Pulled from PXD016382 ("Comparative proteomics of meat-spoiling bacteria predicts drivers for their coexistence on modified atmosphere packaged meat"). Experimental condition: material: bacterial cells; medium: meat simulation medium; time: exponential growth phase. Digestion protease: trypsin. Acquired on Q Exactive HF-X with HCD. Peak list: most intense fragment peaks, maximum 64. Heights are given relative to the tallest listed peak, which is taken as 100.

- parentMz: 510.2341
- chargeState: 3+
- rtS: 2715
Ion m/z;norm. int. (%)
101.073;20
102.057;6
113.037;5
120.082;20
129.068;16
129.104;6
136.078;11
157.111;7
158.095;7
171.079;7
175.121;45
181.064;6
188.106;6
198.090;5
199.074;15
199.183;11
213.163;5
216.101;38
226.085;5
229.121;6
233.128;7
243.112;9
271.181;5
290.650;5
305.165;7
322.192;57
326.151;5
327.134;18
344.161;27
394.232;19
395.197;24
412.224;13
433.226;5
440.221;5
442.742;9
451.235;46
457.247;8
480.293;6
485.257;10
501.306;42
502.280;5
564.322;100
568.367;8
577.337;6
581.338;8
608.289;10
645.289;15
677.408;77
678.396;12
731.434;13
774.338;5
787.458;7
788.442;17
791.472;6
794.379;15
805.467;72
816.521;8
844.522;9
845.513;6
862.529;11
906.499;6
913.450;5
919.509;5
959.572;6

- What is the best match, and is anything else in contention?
  ADNHAVFEC[Carbamidomethyl]YFR - confident, 99%

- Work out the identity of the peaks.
  102.057 imm. E; 120.082 imm. F; 136.078 imm. Y; 157.111 y1-18; 158.095 y1-17; 175.121 y1; 305.165 y2-17; 322.192 y2; 485.257 y3; 608.289 b6; 645.289 y4; 774.338 y5
Probably co-isolated: TNQLLEFR [z=2] - 216.101 b2; 344.161 b3; 451.235 y3; 457.247 b4; 564.322 y4; 677.408 y5; 805.467 y6; 919.509 y7